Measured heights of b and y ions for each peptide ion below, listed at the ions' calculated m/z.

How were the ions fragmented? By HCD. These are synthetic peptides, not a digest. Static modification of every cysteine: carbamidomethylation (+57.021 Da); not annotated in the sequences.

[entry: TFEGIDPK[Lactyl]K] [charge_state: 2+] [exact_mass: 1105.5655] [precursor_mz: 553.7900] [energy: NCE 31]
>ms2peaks
147.113 = 34 "y1+"
249.123 = 56 "b2+"
336.700 = 1 "y5++"
347.229 = 6 "y2+"
365.211 = 1 "y6++"
378.166 = 9 "b3+"
435.187 = 6 "b4+"
444.282 = 100 "y3+"
548.271 = 1 "b5+"
559.309 = 26 "y4+"
663.298 = 3 "b6+"
672.393 = 8 "y5+"
729.414 = 52 "y6+"
760.351 = 1 "b7+"
858.457 = 55 "y7+"
1005.525 = 1 "y8+"

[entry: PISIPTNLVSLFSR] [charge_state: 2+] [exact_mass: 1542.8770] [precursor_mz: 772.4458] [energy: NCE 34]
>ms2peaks
175.119 = 5 "y1+"
211.144 = 21 "b2+"
262.151 = 1 "y2+"
298.176 = 41 "b3+"
409.219 = 1 "y3+"
411.260 = 3 "b4+"
522.303 = 2 "y4+"
567.319 = 3 "y10++"
609.336 = 5 "y5+"
708.404 = 6 "y6+"
821.488 = 2 "y7+"
935.531 = 4 "y8+"
1036.579 = 5 "y9+"
1133.631 = 100 "y10+"
1246.715 = 5 "y11+"
1333.747 = 24 "y12+"
1446.832 = 2 "y13+"

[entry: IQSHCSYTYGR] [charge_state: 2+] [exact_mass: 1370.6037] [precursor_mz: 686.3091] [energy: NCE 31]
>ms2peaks
175.119 = 39 "y1+"
232.140 = 20 "y2+"
242.150 = 55 "b2+"
329.182 = 11 "b3+"
395.204 = 29 "y3+"
466.241 = 12 "b4+"
496.251 = 12 "y4+"
522.222 = 43 "y8++"
565.738 = 22 "y9++"
626.271 = 12 "b5+"
659.315 = 11 "y5+"
713.304 = 10 "b6+"
746.347 = 41 "y6+"
876.367 = 2 "b7+"
906.377 = 100 "y7+"
1043.436 = 15 "y8+"
1130.468 = 26 "y9+"

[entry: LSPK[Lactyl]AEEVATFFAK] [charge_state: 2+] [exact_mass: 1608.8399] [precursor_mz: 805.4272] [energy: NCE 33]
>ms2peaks
147.113 = 25 "y1+"
201.123 = 18 "b2+"
218.150 = 21 "y2+"
298.176 = 51 "b3+"
365.218 = 24 "y3+"
512.287 = 12 "y4+"
569.329 = 6 "b5+"
613.334 = 11 "y5+"
656.843 = 9 "y11++"
684.372 = 15 "y6+"
705.369 = 100 "y12++"
783.440 = 15 "y7+"
912.483 = 21 "y8+"
1041.525 = 30 "y9+"
1112.562 = 63 "y10+"
1312.678 = 22 "y11+"
1409.731 = 14 "y12+"

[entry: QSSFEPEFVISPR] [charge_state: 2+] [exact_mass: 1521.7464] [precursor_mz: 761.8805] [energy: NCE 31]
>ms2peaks
175.119 = 34 "y1+"
216.098 = 20 "b2+"
272.172 = 18 "y2+"
359.204 = 24 "y3+"
450.198 = 1 "b4+"
472.288 = 14 "y4+"
472.764 = 6 "y8++"
571.356 = 3 "y5+"
579.241 = 6 "b5+"
718.425 = 15 "y6+"
847.467 = 7 "y7+"
944.520 = 100 "y8+"
952.405 = 1 "b8+"
1073.563 = 19 "y9+"
1220.631 = 3 "y10+"
1307.663 = 19 "y11+"
1348.642 = 1 "b12+"
1394.695 = 6 "y12+"

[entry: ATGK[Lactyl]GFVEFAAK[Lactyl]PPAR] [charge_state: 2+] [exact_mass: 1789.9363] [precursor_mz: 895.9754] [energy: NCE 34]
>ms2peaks
173.092 = 5 "b2+"
175.119 = 11 "y1+"
230.114 = 2 "b3+"
246.156 = 1 "y2+"
343.209 = 5 "y3+"
430.230 = 6 "b4+"
440.262 = 100 "y4+"
487.251 = 3 "b5+"
579.319 = 4 "y10++"
634.320 = 4 "b6+"
640.378 = 20 "y5+"
711.415 = 28 "y6+"
733.388 = 2 "b7+"
782.452 = 33 "y7+"
862.430 = 1 "b8+"
929.520 = 48 "y8+"
1009.499 = 1 "b9+"
1058.563 = 79 "y9+"
1080.536 = 2 "b10+"
1157.631 = 59 "y10+"
1304.700 = 22 "y11+"
1361.721 = 70 "y12+"
1561.837 = 1 "y13+"
1618.859 = 3 "y14+"

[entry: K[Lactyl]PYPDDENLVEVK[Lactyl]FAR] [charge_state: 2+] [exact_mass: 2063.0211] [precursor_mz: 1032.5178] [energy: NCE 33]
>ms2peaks
175.119 = 14 "y1+"
246.156 = 4 "y2+"
298.176 = 25 "b2+"
393.224 = 6 "y3+"
461.239 = 100 "b3+"
558.292 = 2 "b4+"
593.341 = 8 "y4+"
692.409 = 13 "y5+"
788.346 = 3 "b6+"
802.402 = 15 "y13++"
821.452 = 20 "y6+"
883.933 = 8 "y14++"
920.520 = 22 "y7+"
932.460 = 5 "y15++"
1033.604 = 5 "y8+"
1147.647 = 16 "y9+"
1276.690 = 16 "y10+"
1391.717 = 16 "y11+"
1506.743 = 8 "y12+"
1603.796 = 73 "y13+"
1766.859 = 13 "y14+"
1863.912 = 4 "y15+"

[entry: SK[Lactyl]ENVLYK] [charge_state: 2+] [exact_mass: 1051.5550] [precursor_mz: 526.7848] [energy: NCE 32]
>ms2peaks
147.113 = 67 "y1+"
288.155 = 46 "b2+"
310.176 = 58 "y2+"
417.198 = 12 "b3+"
423.260 = 29 "y3+"
483.269 = 26 "y7++"
522.329 = 7 "y4+"
531.241 = 7 "b4+"
630.309 = 11 "b5+"
636.372 = 28 "y5+"
743.393 = 4 "b6+"
765.414 = 100 "y6+"
906.457 = 3 "b7+"
965.530 = 4 "y7+"